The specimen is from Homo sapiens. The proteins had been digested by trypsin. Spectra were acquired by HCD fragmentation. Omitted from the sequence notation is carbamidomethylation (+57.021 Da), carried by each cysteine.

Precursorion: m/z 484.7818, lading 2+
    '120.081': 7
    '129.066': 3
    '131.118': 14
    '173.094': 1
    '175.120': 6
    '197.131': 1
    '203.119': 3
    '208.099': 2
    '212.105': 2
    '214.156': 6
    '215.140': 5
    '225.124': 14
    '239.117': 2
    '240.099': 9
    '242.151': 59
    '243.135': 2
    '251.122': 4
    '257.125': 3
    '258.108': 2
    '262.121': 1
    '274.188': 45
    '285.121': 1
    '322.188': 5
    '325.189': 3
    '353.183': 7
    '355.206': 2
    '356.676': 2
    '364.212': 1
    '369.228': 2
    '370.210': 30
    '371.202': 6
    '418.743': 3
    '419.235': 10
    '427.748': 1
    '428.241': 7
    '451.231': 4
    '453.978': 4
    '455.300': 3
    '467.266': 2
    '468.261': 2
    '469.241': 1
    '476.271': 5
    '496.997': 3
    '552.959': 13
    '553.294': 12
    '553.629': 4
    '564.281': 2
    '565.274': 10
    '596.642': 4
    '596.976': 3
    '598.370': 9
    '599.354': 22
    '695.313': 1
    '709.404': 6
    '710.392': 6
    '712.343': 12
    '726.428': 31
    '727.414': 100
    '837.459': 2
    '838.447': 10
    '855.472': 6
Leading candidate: IQQIPN[+0.9840]VR
How sure: confident
Theoretical neutral mass: 967.5451 Da
Bonds covered: 5 of 7
Precursor neutral mass: 967.549 Da
Residues whose order the peaks leave open: I4-N6
Peak identities: 175.12 y1 | 214.16 a2 | 225.12 b2-NH3 | 242.15 b2 | 257.13 int. QQ | 274.19 y2 | 353.18 b3-NH3 | 364.21 y6^2+ | 370.21 b3 | 371.20 y3-H2O | 428.24 y7^2+ | 467.27 int. QQIP | 468.26 y4-H2O | 469.24 y4-NH3 | 476.27 parent-NH3^2+ | 599.35 y5 | 710.39 y6-NH3 | 727.41 y6 | 838.45 y7-NH3 | 855.47 y7